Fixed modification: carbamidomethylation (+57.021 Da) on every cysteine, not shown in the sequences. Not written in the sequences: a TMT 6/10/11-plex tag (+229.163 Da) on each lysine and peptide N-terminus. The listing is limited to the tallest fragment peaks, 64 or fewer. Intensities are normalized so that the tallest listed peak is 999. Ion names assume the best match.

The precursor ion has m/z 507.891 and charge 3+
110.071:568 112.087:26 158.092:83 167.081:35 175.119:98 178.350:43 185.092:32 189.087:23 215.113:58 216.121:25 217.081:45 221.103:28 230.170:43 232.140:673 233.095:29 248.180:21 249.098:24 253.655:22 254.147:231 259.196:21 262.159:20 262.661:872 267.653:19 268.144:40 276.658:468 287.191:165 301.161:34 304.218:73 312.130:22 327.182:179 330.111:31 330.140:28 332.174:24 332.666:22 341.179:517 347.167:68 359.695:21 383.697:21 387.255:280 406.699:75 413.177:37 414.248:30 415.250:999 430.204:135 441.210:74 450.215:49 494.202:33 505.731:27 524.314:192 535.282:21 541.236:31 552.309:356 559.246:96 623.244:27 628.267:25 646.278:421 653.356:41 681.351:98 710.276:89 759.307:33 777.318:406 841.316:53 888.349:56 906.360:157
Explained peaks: 175.12 [y1 +R], 232.14 [y2 +G], 347.17 [y3 +D], 494.20 [y4 +M[Oxidation]], 623.24 [y5 +E], 312.13 [y5^2], 710.28 [y6 +S], 841.32 [y7 +M], 287.19 [b1 +G], 415.25 [b2 +Q], 552.31 [b3 +H], 276.66 [b3^2], 681.35 [b4 +E], 341.18 [b4^2], 406.70 [b5^2 +M], 450.22 [b6^2 +S], 158.09 [y1-NH3], 215.11 [y2-NH3], 330.14 [y3-NH3], 430.20 [y4-CH4SO], 559.25 [y5-CH4SO], 646.28 [y6-CH4SO], 777.32 [y7-CH4SO], 906.36 [y8-CH4SO], 535.28 [b3-NH3], 267.65 [b3-H2O^2], 268.14 [b3-NH3^2], 332.17 [b4-H2O^2], 332.67 [b4-NH3^2], 441.21 [b6-H2O^2], 505.73 [b7-H2O^2], 259.20 [a1], 387.26 [a2], 524.31 [a3], 653.36 [a4], 189.09 [int. SE-CO], 217.08 [int. SE], 110.07 [immonium H], 112.09 [immonium R-NH3], 230.17 [cleaved tag]
Match: GQHEMSEM[Oxidation]DGR [very high]
Mods: oxidation on M8 | Elemental formula: C56[13C]4H97N18[15N]O23S2 | Share of listed intensity explained: 77% | Bond coverage: 10 of 10 | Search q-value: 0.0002 | Order not shown by the fragments: none

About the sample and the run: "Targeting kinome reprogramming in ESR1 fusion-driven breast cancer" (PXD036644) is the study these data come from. The study's record names Homo sapiens and Mus musculus. The sample: material: patient-derived xenograft tumor; clinical group: ER-positive breast cancer; fraction: 04. The sample was digested using trypsin. MS/MS on LTQ Orbitrap, fragmentation by HCD.